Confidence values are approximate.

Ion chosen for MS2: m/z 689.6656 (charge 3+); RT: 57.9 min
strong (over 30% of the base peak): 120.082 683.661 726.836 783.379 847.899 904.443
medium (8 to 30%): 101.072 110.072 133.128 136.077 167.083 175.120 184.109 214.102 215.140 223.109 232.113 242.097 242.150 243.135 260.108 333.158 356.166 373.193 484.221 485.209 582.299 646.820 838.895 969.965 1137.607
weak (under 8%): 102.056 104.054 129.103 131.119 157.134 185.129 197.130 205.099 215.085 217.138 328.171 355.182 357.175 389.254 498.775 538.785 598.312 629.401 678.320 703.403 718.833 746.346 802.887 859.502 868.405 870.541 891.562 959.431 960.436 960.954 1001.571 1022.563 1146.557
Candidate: QMLEIC[Carbamidomethyl]ESC[Carbamidomethyl]IREETLR
Certainty: 99%
PTMs: carbamidomethylation on C6 and carbamidomethylation on C9
Calculated mass: 2065.9595 Da
Precursor mass error: +7.5 ppm
Protein's organism: Homo sapiens
Order not fixed by the main ion series: C9-E13, T14-L15
Labelled peaks:
101.072	a1
102.056	imm E
104.054	imm M
175.120	y1
197.130	internal TL-H2O
215.140	internal TL
232.113	a2
242.097	b2-H2O
243.135	internal LE
260.108	b2
355.182	b3-H2O
356.166	b3-NH3
373.193	b3
389.254	y3
484.221	b4-H2O
485.209	b4-NH3
538.785	y8++
582.299	y9++
646.820	y10++
683.661	precursor-H2O+++
726.836	y11++
783.379	y12++
838.895	y13-H2O++
847.899	y13++
904.443	y14++
960.954	y15-H2O++
969.965	y15++
1146.557	y9-NH3

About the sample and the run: Sample origin: Homo sapiens. The protease here was trypsin. How were the ions fragmented? By HCD.